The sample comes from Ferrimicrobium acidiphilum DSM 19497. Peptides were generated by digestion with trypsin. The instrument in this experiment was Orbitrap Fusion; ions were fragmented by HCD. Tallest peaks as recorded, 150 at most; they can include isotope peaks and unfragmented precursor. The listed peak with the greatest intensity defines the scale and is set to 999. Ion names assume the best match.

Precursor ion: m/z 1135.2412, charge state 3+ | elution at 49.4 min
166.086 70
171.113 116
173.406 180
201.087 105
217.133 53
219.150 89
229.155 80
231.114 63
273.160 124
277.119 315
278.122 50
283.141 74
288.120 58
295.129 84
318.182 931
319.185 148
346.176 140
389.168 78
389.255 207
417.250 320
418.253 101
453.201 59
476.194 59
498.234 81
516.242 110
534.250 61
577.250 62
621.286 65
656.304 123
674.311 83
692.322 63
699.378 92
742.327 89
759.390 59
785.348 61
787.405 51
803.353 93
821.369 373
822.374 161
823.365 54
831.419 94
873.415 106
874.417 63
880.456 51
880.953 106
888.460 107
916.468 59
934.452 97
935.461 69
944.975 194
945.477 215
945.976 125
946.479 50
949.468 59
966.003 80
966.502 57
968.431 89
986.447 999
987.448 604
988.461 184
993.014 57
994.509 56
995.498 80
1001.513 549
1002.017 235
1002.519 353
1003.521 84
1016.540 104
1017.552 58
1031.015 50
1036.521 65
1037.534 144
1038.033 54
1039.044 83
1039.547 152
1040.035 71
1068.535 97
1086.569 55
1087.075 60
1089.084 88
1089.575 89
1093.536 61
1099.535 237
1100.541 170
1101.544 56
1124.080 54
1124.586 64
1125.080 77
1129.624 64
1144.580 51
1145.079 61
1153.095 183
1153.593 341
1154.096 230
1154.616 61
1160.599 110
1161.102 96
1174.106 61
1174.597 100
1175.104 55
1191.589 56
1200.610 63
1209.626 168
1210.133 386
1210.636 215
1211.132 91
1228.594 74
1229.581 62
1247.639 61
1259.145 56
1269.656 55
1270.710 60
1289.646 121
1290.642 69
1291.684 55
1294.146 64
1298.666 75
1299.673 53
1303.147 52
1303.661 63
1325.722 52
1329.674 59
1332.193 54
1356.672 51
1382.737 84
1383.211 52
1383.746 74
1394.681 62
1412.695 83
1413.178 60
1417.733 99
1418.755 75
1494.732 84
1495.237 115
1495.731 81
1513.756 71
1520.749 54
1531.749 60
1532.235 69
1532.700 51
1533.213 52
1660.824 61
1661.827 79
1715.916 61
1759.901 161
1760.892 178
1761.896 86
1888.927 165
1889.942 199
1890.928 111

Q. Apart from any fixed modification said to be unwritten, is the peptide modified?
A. None to report.

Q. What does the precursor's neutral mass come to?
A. Subtract 1.00728 from the m/z and multiply the result by 3: 3402.702 Da.

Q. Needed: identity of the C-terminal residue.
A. Phenylalanine [F].

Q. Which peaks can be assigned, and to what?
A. 166.086 y1, 171.113 b2, 277.119 y2-H2O, 278.122 y2-H2O iso1, 283.141 PNA internal, 288.120 SAE internal, 295.129 y2, 318.182 b3, 319.185 b3 iso1, 346.176 PFT internal, 389.168 TSAE internal, 389.255 a4, 417.250 b4, 418.253 b4 iso1, 453.201 y4, 621.286 PFTSTS internal, 699.378 b7, 742.327 y7, 949.468 b9, 968.431 y9-H2O, 986.447 y9, 987.448 y9 iso1, 1036.521 b10, 1039.044 b20++, 1039.547 b20++ iso1, 1093.536 b11, 1099.535 y10, 1100.541 y10 iso1, 1101.544 y10 iso2, 1144.580 b22-NH3++, 1145.079 b22-NH3++ iso1, 1153.095 b22++, 1153.593 b22++ iso1, 1154.096 b22++ iso2, 1200.610 b23-H2O++, 1209.626 b23++, 1210.133 b23++ iso1, 1210.636 b23++ iso2, 1211.132 b23++ iso3, 1228.594 y11, 1289.646 b13, 1290.642 b13 iso1, 1417.733 b14

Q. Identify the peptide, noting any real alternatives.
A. AVFVPNASYSGPVKPSLSQFVELPFTSTSAEF
Certainty: high, 99%

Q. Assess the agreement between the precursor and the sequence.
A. m/z calculated: 1135.2414. Resulting error: -0.2 ppm.

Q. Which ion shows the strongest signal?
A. The peak at m/z 986.447 is assigned to y9, which represents the last 9 residues (PFTSTSAEF), charge 1+.